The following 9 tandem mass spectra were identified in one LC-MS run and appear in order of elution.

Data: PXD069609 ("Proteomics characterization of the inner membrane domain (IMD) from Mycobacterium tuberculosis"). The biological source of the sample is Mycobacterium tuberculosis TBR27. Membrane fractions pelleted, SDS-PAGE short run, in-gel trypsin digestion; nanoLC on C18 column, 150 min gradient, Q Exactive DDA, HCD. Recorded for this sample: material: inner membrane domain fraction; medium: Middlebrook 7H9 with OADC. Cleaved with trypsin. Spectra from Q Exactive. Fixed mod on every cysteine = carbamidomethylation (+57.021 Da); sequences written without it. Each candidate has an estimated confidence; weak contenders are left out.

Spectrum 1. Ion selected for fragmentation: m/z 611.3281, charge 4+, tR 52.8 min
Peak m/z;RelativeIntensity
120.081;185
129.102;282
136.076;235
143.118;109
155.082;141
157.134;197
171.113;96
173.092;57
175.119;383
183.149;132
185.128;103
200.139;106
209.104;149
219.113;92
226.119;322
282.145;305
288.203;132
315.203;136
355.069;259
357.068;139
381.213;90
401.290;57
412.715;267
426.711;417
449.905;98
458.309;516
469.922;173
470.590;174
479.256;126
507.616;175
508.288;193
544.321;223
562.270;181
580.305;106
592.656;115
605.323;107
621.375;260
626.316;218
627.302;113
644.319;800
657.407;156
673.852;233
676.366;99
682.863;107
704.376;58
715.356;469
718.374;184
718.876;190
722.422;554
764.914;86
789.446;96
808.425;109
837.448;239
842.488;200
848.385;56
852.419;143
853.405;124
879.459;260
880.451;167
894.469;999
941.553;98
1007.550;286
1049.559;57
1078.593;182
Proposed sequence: RIVCDAHVGDKLAIGDTYGLIR
Est. probability: 99%
Mods: only the fixed ones
Molecular formula: C106H176N32O32S
Precursor neutral mass: 2441.283 Da
Marked peaks: 136.076: imm. Y, 143.118: internal IG-CO, 157.134: internal LA-CO, 171.113: internal IG, 175.119: y1, 185.128: internal LA, 209.104: internal AH, 288.203: y2, 401.290: y3, 426.711: b7^2, 458.309: y4, 479.256: b13^3, 562.270: b10^2, 621.375: y5, 626.316: b11^2, 644.319: b5, 673.852: b12-H2O^2, 682.863: b12^2, 715.356: b6, 718.374: b13^2, 718.876: b13^2 13C, 722.422: y6, 837.448: y7, 852.419: b7, 894.469: y8, 1007.550: y9, 1078.593: y10

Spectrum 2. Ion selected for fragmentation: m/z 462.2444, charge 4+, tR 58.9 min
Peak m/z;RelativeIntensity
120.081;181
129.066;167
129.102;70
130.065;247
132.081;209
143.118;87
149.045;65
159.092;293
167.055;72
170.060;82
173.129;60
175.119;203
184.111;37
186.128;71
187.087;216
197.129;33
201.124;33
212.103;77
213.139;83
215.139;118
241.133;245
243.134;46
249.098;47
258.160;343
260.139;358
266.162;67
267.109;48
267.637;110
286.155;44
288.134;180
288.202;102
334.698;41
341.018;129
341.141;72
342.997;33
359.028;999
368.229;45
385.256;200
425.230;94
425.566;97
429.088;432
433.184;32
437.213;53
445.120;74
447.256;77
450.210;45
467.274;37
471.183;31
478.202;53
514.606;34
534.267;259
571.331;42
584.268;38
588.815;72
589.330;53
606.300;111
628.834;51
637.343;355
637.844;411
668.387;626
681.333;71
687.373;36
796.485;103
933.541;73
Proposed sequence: TWWVPNEHKPWPLR
Est. probability: 99%
Mods: none
Molecular formula: C90H124N24O19
Precursor neutral mass: 1844.948 Da
Marked peaks: 159.092: imm. W, 175.119: y1, 260.139: a2, 288.134: b2, 288.202: y2, 334.698: y5^2, 341.141: internal PNE, 368.229: y3-NH3, 385.256: y3, 425.230: y10^3, 425.566: y10^3 13C, 467.274: y7^2, 478.202: internal PNEH, 571.331: y4, 588.815: y9^2, 606.300: internal PNEHK, 628.834: y10-NH3^2, 637.343: y10^2, 637.844: y10^2 13C, 668.387: y5, 796.485: y6, 933.541: y7

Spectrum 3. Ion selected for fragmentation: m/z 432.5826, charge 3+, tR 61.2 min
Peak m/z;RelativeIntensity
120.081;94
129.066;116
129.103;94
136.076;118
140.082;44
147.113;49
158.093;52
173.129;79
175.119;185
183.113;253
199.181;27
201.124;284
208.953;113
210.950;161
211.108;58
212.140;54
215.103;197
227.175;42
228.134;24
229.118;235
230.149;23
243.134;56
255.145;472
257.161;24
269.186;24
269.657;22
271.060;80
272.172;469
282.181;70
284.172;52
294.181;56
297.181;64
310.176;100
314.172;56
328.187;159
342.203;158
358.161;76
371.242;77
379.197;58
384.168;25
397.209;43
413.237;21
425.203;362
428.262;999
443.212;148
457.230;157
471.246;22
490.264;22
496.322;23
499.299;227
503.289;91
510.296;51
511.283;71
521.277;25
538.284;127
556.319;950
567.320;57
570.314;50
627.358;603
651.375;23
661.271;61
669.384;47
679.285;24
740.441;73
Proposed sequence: EVVDLLAGAGVPR
Est. probability: 99%
Mods: none
Molecular formula: C57H98N16O18
Precursor neutral mass: 1294.726 Da
Marked peaks: 129.066: internal AG, 158.093: y1-NH3, 175.119: y1, 199.181: internal LL-CO, 201.124: a2, 211.108: b2-H2O, 215.103: internal VD, 227.175: internal LL, 228.134: internal AGV, 229.118: b2, 255.145: y2-NH3, 272.172: y2, 310.176: b3-H2O, 314.172: internal VVD, 328.187: b3, 342.203: internal DLL, 371.242: y3, 413.237: internal DLLA, 425.203: b4-H2O, 428.262: y4, 443.212: b4, 499.299: y5, 538.284: b5-H2O, 627.358: y7, 651.375: b6-H2O, 669.384: b6

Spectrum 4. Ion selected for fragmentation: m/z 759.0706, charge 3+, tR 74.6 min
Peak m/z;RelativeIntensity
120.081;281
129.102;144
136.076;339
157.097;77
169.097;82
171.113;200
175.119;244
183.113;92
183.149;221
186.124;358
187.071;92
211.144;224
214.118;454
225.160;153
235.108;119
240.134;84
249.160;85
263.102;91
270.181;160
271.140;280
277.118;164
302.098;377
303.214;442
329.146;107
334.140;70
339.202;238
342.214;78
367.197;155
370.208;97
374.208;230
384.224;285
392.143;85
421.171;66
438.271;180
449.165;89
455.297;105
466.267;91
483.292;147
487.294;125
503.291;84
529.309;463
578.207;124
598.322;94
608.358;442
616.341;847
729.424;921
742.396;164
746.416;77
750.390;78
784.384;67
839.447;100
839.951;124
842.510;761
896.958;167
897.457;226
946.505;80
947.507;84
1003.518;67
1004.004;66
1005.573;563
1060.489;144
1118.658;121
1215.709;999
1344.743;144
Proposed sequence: LGVNVDADFEPLYIISPEKR
Est. probability: 99%
Mods: none
Molecular formula: C104H163N25O32
Precursor neutral mass: 2274.190 Da
Marked peaks: 120.081: imm. F, 129.102: internal GV-CO, 136.076: imm. Y, 157.097: internal GV, 171.113: b2, 175.119: y1, 183.149: internal PL-CO, 186.124: internal VN-CO, 187.071: internal DA, 211.144: internal PL, 214.118: internal VN, 235.108: internal DF-CO, 263.102: internal DF, 270.181: b3, 271.140: internal GVN, 277.118: internal FE, 302.098: internal DAD, 303.214: y2, 329.146: internal NVD, 334.140: internal ADF, 367.197: b4-NH3, 370.208: internal GVNV, 374.208: internal PLY, 384.224: b4, 392.143: internal DFE, 449.165: internal DADF, 455.297: a5, 466.267: b5-NH3, 483.292: b5, 487.294: internal PLYI, 503.291: y8^2, 529.309: y4, 598.322: b6, 608.358: y10^2, 616.341: y5, 729.424: y6, 746.416: y12^2, 784.384: b8, 839.447: y14^2, 839.951: y14^2 13C, 842.510: y7, 896.958: y15^2, 897.457: y15^2 13C, 1003.518: y17^2, 1004.004: y17^2 13C, 1005.573: y8, 1060.489: b10, 1118.658: y9, 1215.709: y10, 1344.743: y11

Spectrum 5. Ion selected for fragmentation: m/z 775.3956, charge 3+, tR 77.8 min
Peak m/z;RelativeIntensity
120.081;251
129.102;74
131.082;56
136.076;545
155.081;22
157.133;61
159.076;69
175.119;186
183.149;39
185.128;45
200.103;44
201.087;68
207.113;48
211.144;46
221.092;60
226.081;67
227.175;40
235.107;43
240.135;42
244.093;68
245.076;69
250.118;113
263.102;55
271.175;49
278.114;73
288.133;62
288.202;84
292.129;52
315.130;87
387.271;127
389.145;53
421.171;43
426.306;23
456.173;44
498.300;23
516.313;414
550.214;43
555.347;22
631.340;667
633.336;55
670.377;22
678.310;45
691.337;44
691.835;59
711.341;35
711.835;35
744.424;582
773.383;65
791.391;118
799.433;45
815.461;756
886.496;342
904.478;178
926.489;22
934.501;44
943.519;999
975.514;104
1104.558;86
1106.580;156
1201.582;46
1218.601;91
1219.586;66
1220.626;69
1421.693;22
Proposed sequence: ASFDEKLLAENYGAAIDEVLR
Est. probability: 99%
Mods: none
Molecular formula: C103H162N26O35
Precursor neutral mass: 2323.165 Da
Marked peaks: 120.081: imm. F, 131.082: a2, 136.076: imm. Y, 157.133: internal LA-CO, 159.076: b2, 175.119: y1, 185.128: internal LA, 200.103: internal GAA, 201.087: internal AE, 207.113: internal SF-CO, 221.092: internal YG, 226.081: internal EN-H2O, 227.175: internal LL, 235.107: internal SF, 244.093: internal EN, 245.076: internal DE, 250.118: internal NY-CO, 263.102: internal FD, 271.175: y2-NH3, 278.114: internal NY, 288.133: b3-H2O, 288.202: y2, 292.129: internal YGA, 315.130: internal AEN, 387.271: y3, 421.171: b4, 426.306: internal KLLA, 498.300: y4-H2O, 516.313: y4, 550.214: b5, 631.340: y5, 678.310: b6, 691.337: b12^2, 691.835: b12^2 13C, 744.424: y6, 773.383: b7-H2O, 791.391: b7, 815.461: y7, 886.496: y8, 904.478: b8, 926.489: y9-NH3, 943.519: y9, 975.514: b9, 1104.558: b10, 1106.580: y10, 1201.582: b11-NH3, 1218.601: b11, 1219.586: b11 13C, 1220.626: y11

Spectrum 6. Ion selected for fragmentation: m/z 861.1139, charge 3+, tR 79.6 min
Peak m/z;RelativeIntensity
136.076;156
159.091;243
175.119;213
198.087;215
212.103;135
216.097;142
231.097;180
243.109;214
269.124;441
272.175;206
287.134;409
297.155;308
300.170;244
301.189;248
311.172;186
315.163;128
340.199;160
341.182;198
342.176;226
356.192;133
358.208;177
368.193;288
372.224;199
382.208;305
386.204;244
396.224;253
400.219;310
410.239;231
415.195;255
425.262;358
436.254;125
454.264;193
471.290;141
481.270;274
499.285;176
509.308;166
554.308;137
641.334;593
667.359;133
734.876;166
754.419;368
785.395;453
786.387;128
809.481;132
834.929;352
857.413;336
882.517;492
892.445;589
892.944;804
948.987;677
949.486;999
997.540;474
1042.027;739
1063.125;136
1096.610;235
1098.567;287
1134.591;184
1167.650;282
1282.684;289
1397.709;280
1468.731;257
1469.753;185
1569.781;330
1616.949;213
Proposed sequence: VGGTALWLDVTADDAVDKISEHLR
Est. probability: 99%
Mods: none
Molecular formula: C113H181N31O38
Precursor neutral mass: 2580.320 Da
Marked peaks: 159.091: imm. W, 175.119: y1, 198.087: internal GGT-H2O, 216.097: internal GGT, 272.175: internal LW-CO, 287.134: internal GGTA, 297.155: b4-H2O, 300.170: internal LW, 315.163: b4, 358.208: a5, 368.193: b5-H2O, 386.204: b5, 415.195: internal WLD, 425.262: y3, 471.290: a6, 481.270: b6-H2O, 499.285: b6, 554.308: y4, 641.334: y5, 667.359: b7-H2O, 734.876: y13^2, 754.419: y6, 785.395: y14^2, 834.929: y15^2, 882.517: y7, 892.445: y16^2, 892.944: y16^2 13C, 948.987: y17^2, 949.486: y17^2 13C, 997.540: y8, 1042.027: y18^2, 1096.610: y9, 1098.567: y19^2, 1167.650: y10, 1282.684: y11, 1397.709: y12, 1468.731: y13, 1469.753: y13 13C, 1569.781: y14

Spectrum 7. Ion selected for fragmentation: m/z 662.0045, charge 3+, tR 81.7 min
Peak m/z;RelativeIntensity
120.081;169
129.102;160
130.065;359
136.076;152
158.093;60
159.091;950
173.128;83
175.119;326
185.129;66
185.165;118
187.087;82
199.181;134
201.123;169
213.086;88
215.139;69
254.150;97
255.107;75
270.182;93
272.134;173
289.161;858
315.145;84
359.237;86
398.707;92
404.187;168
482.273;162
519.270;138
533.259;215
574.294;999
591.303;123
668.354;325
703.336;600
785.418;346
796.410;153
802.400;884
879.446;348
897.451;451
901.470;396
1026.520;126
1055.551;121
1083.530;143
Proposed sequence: DRPLWQTWVVEGLDGGR
Est. probability: 99%
Mods: none
Molecular formula: C89H134N26O26
Precursor neutral mass: 1982.992 Da
Marked peaks: 158.093: y1-NH3, 159.091: imm. W, 175.119: y1, 255.107: b2-NH3, 272.134: b2, 289.161: y3, 315.145: internal WQ, 398.707: b6^2, 404.187: y4, 482.273: b4, 533.259: b8-H2O^2, 574.294: y6, 668.354: b5, 703.336: y7, 796.410: b6, 802.400: y8, 879.446: b7-H2O, 897.451: b7, 901.470: y9, 1055.551: a8, 1083.530: b8

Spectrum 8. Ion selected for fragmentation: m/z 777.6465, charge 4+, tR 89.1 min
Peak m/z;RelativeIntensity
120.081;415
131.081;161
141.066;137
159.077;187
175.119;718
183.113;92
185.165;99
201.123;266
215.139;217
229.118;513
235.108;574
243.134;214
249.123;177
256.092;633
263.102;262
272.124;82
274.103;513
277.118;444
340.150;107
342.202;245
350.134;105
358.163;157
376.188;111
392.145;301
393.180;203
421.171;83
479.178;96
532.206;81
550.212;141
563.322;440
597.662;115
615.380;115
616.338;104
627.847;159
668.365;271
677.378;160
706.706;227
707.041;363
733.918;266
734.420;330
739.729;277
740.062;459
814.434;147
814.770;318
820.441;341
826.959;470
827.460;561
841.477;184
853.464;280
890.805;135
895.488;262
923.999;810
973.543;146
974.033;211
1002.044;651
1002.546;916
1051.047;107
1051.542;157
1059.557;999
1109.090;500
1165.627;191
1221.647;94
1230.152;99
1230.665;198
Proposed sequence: ASDFEVELVDGVGHWIVEQRPELVLDR
Est. probability: 99%
Mods: none
Molecular formula: C139H215N37O44
Precursor neutral mass: 3106.557 Da
Marked peaks: 120.081: imm. F, 131.081: a2, 141.066: b2-H2O, 159.077: b2, 175.119: y1, 201.123: internal EV-CO, 215.139: internal EL-CO, 229.118: internal EV, 235.108: internal DF-CO, 243.134: internal EL, 249.123: internal FE-CO, 256.092: b3-H2O, 263.102: internal DF, 272.124: internal VDG, 274.103: b3, 277.118: internal FE, 340.150: internal EVE-H2O, 342.202: internal VEL, 350.134: internal SDF, 358.163: internal EVE, 376.188: internal FEV, 392.145: internal DFE, 393.180: a4, 421.171: b4, 479.178: internal SDFE, 532.206: b5-H2O, 550.212: b5, 563.322: y9^2, 615.380: y5, 616.338: y15^3, 627.847: y10^2, 668.365: y17^3, 677.378: y11^2, 706.706: y18^3, 707.041: y18^3 13C, 733.918: y12^2, 734.420: y12^2 13C, 739.729: y19^3, 740.062: y19^3 13C, 820.441: y21^3, 826.959: y13^2, 827.460: y13^2 13C, 841.477: y7, 853.464: y22^3, 895.488: y14^2, 923.999: y15^2, 1002.044: y17^2, 1002.546: y17^2 13C, 1051.047: y18-NH3^2, 1051.542: y18-NH3^2 13C, 1059.557: y18^2, 1109.090: y19^2, 1165.627: y20^2, 1221.647: y21-NH3^2, 1230.152: y21^2, 1230.665: y21^2 13C

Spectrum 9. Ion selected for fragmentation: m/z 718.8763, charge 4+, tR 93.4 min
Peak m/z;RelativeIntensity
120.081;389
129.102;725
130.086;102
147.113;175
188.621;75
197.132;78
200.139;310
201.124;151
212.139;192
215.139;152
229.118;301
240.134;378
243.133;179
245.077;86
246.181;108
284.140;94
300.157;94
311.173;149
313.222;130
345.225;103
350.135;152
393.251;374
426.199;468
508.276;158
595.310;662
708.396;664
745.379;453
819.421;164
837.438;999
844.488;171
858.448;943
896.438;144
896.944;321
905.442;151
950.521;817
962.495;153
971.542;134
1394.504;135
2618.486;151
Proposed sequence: AKLSTDELLDAFKEM[Oxidation]TLLELSDFVK
Est. probability: 99%
Mods: oxidation on M15
Molecular formula: C129H210N28O43S
Precursor neutral mass: 2871.476 Da
Marked peaks: 120.081: imm. F, 129.102: y1-H2O, 130.086: y1-NH3, 147.113: y1, 197.132: y3^2, 200.139: b2, 201.124: internal LS, 215.139: internal TL, 229.118: internal LD, 243.133: internal EL, 245.077: internal DE, 246.181: y2, 300.157: b6-NH3^2, 313.222: b3, 350.135: internal SDF, 393.251: y3, 508.276: y4, 595.310: y5, 708.396: y6, 745.379: b7, 819.421: y7-H2O, 837.438: y7, 858.448: b8, 896.438: b16-H2O^2, 896.944: b16-NH3^2, 905.442: b16^2, 950.521: y8, 971.542: b9